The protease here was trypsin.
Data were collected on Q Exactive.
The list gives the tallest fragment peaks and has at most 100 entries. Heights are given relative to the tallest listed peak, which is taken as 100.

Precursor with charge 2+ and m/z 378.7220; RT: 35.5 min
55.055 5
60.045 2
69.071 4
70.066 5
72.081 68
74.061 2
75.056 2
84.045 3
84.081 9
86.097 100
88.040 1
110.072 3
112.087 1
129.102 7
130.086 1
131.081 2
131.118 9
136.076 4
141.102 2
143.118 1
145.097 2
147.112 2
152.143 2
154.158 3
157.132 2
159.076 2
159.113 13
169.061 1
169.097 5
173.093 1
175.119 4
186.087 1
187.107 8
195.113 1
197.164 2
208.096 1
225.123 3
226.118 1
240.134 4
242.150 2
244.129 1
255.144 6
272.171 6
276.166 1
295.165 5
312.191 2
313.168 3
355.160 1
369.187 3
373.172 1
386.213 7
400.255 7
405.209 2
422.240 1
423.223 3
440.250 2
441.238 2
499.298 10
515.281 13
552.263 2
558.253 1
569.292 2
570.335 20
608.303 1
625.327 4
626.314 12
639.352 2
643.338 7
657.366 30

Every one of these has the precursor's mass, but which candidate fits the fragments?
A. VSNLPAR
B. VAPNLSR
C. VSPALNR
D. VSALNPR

Select D (VSALNPR).

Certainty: almost certain
Annotated peaks:
86.097,immonium L/I
72.081,immonium V
657.366,y6
570.335,y5
159.113,a2
499.298,y4
187.107,b2
386.213,y3
255.144,y2-NH3
272.171,y2
70.066,immonium P
169.097,b2-H2O
240.134,b3-H2O
175.119,y1
369.187,y3-NH3
639.352,y6-H2O
131.081,internal SA-CO
159.076,internal SA
60.045,immonium S
112.087,immonium R-NH3